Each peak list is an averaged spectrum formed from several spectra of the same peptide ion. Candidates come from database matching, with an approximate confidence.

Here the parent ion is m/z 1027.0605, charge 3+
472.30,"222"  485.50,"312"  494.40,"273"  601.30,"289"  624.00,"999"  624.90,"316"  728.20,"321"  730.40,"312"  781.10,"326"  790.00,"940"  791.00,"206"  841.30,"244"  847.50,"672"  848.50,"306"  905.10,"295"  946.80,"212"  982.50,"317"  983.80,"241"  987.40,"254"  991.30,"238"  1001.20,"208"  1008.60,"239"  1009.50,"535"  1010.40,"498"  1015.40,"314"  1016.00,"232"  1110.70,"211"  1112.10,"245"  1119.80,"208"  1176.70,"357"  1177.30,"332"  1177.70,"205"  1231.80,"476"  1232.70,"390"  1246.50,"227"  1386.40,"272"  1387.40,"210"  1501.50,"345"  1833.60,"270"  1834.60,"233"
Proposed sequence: C(+39.99)VYGHQLC(+57.02)NGVDDC(+57.02)GDGSDEKEEHC(+57.02)R (high, 90%)
Mods: cyclised carbamidomethylation on C1, carbamidomethylation on C8, carbamidomethylation on C14 and carbamidomethylation on C25 | Calculated monoisotopic mass: 3078.1597 Da | Share of listed intensity explained: 54% | Backbone bonds with an ion: 11 of 25 | From protein: Low-density lipoprotein receptor-related protein 2 (Lrp2, P98158) | Stretches of unproven order: C1-Q6, N9-V11, C14-D16, G17-D19, E20-K21, H24-R26
Explained peaks:
m/z 472.30: y3
m/z 494.40: y7++
m/z 601.30: y4
m/z 624.00: y10++
m/z 728.20: b6
m/z 730.40: y5
m/z 790.00: y13++
m/z 841.30: b7
m/z 847.50: y14++
m/z 905.10: y15++
m/z 987.40: y7
m/z 1001.20: b8
m/z 1119.80: y19++
m/z 1176.70: y20++
m/z 1246.50: y10
m/z 1386.40: b12
m/z 1387.40: b12 M+1
m/z 1501.50: b13
m/z 1833.60: b16
m/z 1834.60: b16 M+1

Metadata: The specimen is from Rattus norvegicus. Fragmented using CID. MS2 resolution: low (0.5 m/z tolerance).